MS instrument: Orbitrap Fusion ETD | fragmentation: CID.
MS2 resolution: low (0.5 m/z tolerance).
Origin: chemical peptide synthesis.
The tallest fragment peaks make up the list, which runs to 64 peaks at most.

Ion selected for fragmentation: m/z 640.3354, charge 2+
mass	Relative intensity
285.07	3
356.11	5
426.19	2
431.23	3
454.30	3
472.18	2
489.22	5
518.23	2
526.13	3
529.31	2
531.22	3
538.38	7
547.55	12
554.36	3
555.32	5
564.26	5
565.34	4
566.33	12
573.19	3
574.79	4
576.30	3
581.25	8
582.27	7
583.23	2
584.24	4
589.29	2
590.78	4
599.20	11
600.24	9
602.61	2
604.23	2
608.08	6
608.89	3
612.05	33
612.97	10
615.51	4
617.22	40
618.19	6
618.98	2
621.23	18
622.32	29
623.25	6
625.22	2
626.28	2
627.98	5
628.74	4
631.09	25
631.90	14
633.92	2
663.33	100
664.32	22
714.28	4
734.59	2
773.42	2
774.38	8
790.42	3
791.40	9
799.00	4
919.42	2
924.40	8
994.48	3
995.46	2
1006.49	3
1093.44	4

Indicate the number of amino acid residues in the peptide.
12 residues long.

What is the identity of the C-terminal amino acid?
That is leucine or isoleucine (L/I).

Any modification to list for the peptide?
Modifications to report: none.

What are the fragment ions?
356.11: y3; 566.33: y5; 663.33: y6; 791.40: y7; 919.42: y8; 1006.49: y9; 1093.44: y10; 547.55: y10++; 590.78: y11++; 489.22: b5; 617.22: b6; 714.28: b7; 924.40: b9; 773.42: y7-H2O; 774.38: y7-NH3; 472.18: b5-NH3; 599.20: b6-H2O; 589.29: a6; 631.09: prec-H2O++; 618.19: b6 isotope; 664.32: y6 isotope

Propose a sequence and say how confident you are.
VSSSQQPPLHSL [secure]

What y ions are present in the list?
y3, y5, y6, y7, y8, y9, y10 and y11.